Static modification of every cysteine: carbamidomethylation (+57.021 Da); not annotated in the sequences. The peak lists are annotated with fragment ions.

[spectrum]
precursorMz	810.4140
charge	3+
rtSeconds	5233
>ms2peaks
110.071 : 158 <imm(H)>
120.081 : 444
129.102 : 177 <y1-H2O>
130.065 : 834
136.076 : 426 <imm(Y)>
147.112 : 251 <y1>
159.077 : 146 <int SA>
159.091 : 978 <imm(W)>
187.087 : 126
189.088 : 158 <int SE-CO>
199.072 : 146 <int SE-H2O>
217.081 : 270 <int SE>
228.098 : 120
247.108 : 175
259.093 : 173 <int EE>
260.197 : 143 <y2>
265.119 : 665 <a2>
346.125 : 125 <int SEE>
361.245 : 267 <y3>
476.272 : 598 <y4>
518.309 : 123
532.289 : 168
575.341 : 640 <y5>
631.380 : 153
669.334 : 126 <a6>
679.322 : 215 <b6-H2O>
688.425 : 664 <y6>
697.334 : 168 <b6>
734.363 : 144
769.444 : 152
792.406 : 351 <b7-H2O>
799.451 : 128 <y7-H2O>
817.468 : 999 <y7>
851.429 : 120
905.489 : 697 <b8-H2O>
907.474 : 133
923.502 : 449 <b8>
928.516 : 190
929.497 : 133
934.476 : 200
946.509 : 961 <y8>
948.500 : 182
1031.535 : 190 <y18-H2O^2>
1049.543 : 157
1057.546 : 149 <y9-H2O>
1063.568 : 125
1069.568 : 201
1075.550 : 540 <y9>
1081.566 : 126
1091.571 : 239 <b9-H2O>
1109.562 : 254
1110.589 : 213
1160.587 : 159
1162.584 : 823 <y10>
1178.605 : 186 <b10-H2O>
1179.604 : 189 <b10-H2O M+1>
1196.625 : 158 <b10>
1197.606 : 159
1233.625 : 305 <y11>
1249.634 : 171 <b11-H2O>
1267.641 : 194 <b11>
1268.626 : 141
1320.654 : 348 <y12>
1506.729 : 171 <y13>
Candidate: EYGPIHILWSASEEELVDTLK
Estimated confidence: firm, 99%
Error: +1.6 ppm
Cleavages seen: 14 of 20
Protein match: Sorting nexin-7 (Snx7, Q9CY18)
Organism: Mus musculus
Measured neutral mass: 2428.220 Da
Order not shown by the fragments: E1-H6

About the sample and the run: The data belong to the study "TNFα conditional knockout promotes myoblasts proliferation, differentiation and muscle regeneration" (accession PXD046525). Sample origin: Mus musculus. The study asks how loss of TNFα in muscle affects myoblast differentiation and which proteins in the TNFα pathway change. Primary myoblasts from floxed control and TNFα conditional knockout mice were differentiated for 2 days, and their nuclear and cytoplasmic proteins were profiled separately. Nuclear/cytoplasmic protein kit extraction, sonication, acetone precipitation, trypsin digestion, DTT/IAA; nanoLC (EASY-nLC 1200, 25 cm C18, 90 min gradient) on Orbitrap Exploris 480 with FAIMS (-45/-65 V), DDA top-25 HCD. Conditions of this sample: material: primary myoblasts; genotype: floxed control (Tnf flox); time: 2 days differentiation; extract: cytoplasmic protein fraction. The peptides result from digestion with trypsin. Spectra were acquired by HCD fragmentation; the instrument was Orbitrap Exploris 480.